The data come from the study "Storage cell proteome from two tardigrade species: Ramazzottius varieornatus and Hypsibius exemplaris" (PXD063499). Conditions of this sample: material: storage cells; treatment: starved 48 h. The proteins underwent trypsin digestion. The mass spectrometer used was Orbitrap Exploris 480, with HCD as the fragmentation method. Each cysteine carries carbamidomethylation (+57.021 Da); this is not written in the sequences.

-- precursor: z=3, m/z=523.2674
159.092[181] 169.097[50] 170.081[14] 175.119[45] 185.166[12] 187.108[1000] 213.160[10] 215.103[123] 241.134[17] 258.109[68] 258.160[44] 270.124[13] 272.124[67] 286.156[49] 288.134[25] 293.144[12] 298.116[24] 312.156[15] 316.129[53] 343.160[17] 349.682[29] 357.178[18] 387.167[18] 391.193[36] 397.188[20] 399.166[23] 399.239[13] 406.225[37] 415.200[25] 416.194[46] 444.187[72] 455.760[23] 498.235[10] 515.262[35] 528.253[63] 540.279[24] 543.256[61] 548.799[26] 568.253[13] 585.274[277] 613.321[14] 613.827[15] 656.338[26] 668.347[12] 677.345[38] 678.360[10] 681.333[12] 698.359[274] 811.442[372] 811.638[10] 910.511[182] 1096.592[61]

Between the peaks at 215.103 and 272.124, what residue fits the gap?
With a residue mass of 57.021, glycine (G) matches the gap of 57.021.

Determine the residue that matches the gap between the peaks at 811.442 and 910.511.
Taking the difference yields 99.069, in agreement with valine (V), residue mass 99.068.

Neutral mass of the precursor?
The value is 1566.780 Da, the product of (m/z − 1.00728) and 3.

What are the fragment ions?
175.119 = y1, 391.193 = y3, 528.253 = y4, 585.274 = y5, 293.144 = y5++, 698.359 = y6, 349.682 = y6++, 811.442 = y7, 406.225 = y7++, 910.511 = y8, 455.760 = y8++, 1096.592 = y9, 548.799 = y9++, 613.321 = y10++, 677.345 = y12++, 215.103 = b2, 272.124 = b3, 343.160 = b4, 568.253 = y5-NH3, 681.333 = y6-NH3, 668.347 = y12-H2O++, 187.108 = a2, 185.166 = internal VI-CO, 213.160 = internal VI, 258.109 = internal GAE, 258.160 = internal WV-CO, 286.156 = internal WV, 288.134 = internal EW-CO, 298.116 = internal EW-H2O, 316.129 = internal EW, 357.178 = internal VGAE, 387.167 = internal AEW, 397.188 = internal EWV-H2O, 399.239 = internal WVI, 415.200 = internal EWV, 444.187 = internal GAEW, 159.092 = imm W, 613.827 = y10++ isotope

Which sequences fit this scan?
1) DVGAEWVILGHSER (0.99)

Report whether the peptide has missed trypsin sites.
No missed sites.